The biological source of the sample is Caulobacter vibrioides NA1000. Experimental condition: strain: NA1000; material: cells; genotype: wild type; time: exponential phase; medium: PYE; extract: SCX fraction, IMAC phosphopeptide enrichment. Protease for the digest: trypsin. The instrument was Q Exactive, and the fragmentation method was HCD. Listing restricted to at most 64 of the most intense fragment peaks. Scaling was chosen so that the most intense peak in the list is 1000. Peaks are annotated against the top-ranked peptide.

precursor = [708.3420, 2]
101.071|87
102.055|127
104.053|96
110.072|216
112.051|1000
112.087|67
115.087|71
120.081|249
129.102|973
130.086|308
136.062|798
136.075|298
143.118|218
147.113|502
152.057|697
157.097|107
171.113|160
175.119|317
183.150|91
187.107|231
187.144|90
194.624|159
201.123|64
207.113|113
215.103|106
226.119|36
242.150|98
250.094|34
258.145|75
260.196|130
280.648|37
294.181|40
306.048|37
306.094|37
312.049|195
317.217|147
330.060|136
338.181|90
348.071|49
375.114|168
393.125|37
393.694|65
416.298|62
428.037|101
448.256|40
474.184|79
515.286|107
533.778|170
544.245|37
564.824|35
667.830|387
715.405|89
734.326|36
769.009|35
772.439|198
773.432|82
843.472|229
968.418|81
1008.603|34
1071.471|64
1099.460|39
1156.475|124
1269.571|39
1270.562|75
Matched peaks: y1 (147.113), y2 (260.196), y3 (317.217), y4 (448.256), y10++ (533.778), b7 (734.326), b9 (968.418), b10 (1099.460), b11 (1156.475), b12 (1269.571), y1-H2O (129.102), y1-NH3 (130.086), a2 (207.113), a10 (1071.471), imm(M) (104.053), imm(R-NH3) (112.087), imm(F) (120.081), imm(Y) (136.075)
Call: SFDGRGNYAMGLK 0.98
Modifications: none
Elemental formula: C61H94N18O19S
Calculated monoisotopic mass: 1414.6663 Da
Mass error: +2.2 ppm
Explained intensity: 32%
Protein: Large ribosomal subunit protein uL5 (rplE, B8H4E6)
Position in protein: 127-139
Organism: Caulobacter vibrioides
Precursor neutral mass: 1414.669 Da
Stretches of unproven order: S1-D3, G4-N7, Y8-A9